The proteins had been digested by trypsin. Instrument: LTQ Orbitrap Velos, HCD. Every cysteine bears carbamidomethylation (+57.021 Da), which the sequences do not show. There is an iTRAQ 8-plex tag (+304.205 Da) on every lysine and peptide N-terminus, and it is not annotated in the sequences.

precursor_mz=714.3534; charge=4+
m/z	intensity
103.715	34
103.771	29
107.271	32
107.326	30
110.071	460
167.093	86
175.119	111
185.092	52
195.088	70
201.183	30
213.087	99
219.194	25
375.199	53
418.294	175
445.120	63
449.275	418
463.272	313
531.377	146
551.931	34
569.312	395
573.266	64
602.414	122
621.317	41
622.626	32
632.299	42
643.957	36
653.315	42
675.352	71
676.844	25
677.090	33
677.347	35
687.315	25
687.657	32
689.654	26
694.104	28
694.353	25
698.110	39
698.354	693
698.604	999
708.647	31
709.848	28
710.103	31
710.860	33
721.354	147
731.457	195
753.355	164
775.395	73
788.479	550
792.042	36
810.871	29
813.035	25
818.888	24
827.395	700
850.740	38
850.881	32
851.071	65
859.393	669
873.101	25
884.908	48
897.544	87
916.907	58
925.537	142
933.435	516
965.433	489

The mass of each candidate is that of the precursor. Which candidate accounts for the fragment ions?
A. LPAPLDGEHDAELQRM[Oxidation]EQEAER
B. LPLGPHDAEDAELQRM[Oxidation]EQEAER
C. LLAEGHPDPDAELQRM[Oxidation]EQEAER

Candidate C, LLAEGHPDPDAELQRM[Oxidation]EQEAER. Looking at matched b and y ions, we get 13 for A, 13 for B and 27 for C.

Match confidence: firm, 99%
Peak annotations: imm(H) = 110.071 | int GH-CO = 167.093 | y1 = 175.119 | int PD-CO = 185.092 | int GH = 195.088 | int PD = 213.087 | y3 = 375.199 | b1 = 418.294 | b6++ = 463.272 | b2 = 531.377 | b8++ = 569.312 | y14+++ = 573.266 | b3 = 602.414 | y10-CH4SO++ = 621.317 | y5 = 632.299 | y16+++ = 643.957 | y10++ = 653.315 | b10++ = 675.352 | y17+++ = 689.654 | prec-CH4SO++++ = 698.354 | prec-CH4SO++++ 13C = 698.604 | y18+++ = 708.647 | prec-H2O++++ = 709.848 | prec-NH3++++ = 710.103 | b11++ = 710.860 | y12-CH4SO++ = 721.354 | b4 = 731.457 | y12++ = 753.355 | b12++ = 775.395 | b5 = 788.479 | y13++ = 810.871 | y21+++ = 813.035 | b19+++ = 827.395 | y14-NH3++ = 850.881 | b20+++ = 851.071 | y14++ = 859.393 | y15-CH4SO++ = 884.908 | a6 = 897.544 | y15++ = 916.907 | b6 = 925.537 | y16-CH4SO++ = 933.435 | y16++ = 965.433